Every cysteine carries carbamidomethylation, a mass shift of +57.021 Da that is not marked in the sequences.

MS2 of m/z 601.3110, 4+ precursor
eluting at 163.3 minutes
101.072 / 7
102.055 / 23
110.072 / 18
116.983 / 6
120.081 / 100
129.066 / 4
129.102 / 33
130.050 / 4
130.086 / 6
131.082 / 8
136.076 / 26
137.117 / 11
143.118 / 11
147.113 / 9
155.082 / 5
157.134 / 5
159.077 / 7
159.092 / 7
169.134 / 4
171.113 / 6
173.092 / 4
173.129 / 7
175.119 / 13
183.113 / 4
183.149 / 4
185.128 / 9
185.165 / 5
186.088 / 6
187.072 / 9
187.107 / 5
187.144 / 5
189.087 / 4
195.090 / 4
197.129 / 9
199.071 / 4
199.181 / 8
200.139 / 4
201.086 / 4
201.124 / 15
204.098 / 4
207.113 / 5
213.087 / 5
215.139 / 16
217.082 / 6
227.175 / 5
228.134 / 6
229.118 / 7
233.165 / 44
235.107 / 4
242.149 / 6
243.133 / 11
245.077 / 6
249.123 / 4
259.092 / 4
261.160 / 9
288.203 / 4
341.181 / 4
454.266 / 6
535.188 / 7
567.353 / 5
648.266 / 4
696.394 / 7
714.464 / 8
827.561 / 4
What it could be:
  FIEGGDGHLFEDEEIKRLLQG (low)
Precursor neutral mass: 2401.215 Da
Annotation:
y2 +QG: 204.098
y6: 714.464
y7 +I: 827.561
b2 +FI: 261.160
y2-18: 186.088
y2-17: 187.072
a2: 233.165
imm(Q): 101.072
imm(E): 102.055
imm(H): 110.072
imm(F): 120.081

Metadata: organism=Homo sapiens. Sample conditions: material: breast tumour tissue (FFPE) spiked with super-SILAC mix. Fragmentation method: HCD.